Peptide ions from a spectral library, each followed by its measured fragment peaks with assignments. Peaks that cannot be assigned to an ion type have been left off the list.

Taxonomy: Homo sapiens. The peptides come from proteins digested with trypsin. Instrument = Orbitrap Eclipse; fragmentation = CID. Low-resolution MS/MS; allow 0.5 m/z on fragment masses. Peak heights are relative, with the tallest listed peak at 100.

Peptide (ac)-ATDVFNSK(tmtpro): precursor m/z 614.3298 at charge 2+
312.2 / 13 [b3-H2O]
330.2 / 25 [b3]
401.3 / 16 [a4]
411.2 / 3 [b4-H2O]
429.3 / 100 [b4]
430.2 / 4 [b4 13C]
451.4 / 58 [y1]
507.4 / 5 [y6²⁺]
520.5 / 4 [y2-H2O]
538.5 / 49 [y2]
549.2 / 11 [y7-H2O²⁺]
558.0 / 27 [y7²⁺]
576.4 / 63 [b5]
577.3 / 4 [b5 13C]
605.5 / 67 [precursor-H2O²⁺]
634.6 / 10 [y3-H2O]
635.5 / 20 [y3-NH3]
652.6 / 65 [y3]
690.4 / 8 [b6]
759.5 / 5 [b7-H2O]
777.5 / 54 [b7]
778.5 / 8 [b7 13C]
781.6 / 27 [y4-H2O]
799.7 / 88 [y4]
898.7 / 3 [y5]
Assignment confidence: 0.99

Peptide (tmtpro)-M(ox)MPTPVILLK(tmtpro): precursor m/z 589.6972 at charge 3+
339.4 / 2 [y3²⁺]
451.4 / 100 [y1]
489.3 / 28 [b6²⁺]
494.0 / 6 [y6²⁺]
546.0 / 63 [b7²⁺]
564.5 / 50 [y2]
602.4 / 65 [b8²⁺]
659.6 / 11 [y3-H2O]
677.6 / 15 [y3]
678.6 / 2 [y3 13C]
781.5 / 15 [b4]
790.7 / 4 [y4]
977.7 / 11 [b6]
1090.8 / 5 [b7]
1203.9 / 2 [b8]
Assignment confidence: 0.85
Lower-ranked matches: (tmtpro)-MM(ox)PTPVILLK(tmtpro) [0.10]

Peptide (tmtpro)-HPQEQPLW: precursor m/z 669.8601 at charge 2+
318.3 / 4 [y2]
398.8 / 4 [b4²⁺]
414.4 / 6 [a1]
415.4 / 35 [y3]
442.4 / 36 [b1]
462.8 / 46 [b5²⁺]
511.4 / 29 [a2 or b6²⁺]
525.4 / 3 [y4-H2O]
543.4 / 5 [y4]
567.9 / 97 [b7²⁺]
661.2 / 5 [precursor-H2O²⁺]
796.6 / 14 [b4]
897.7 / 24 [y7]
898.7 / 1 [y7 13C]
924.8 / 100 [b5]
1134.9 / 2 [b7]
Assignment confidence: 0.99

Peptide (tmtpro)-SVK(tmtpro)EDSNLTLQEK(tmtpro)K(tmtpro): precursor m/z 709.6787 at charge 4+
451.4 / 12 [y1]
452.4 / 4 [y1 13C]
526.9 / 5 [b4²⁺]
584.6 / 41 [b5²⁺]
627.7 / 9 [y5²⁺ or b6²⁺]
685.1 / 7 [b7²⁺]
734.7 / 6 [y7²⁺]
741.7 / 6 [b8²⁺]
792.3 / 12 [b9²⁺]
796.1 / 9 [b13³⁺]
835.1 / 16 [y9²⁺]
892.9 / 100 [y10²⁺]
912.8 / 4 [b11²⁺]
1012.8 / 3 [y3]
Assignment confidence: 0.99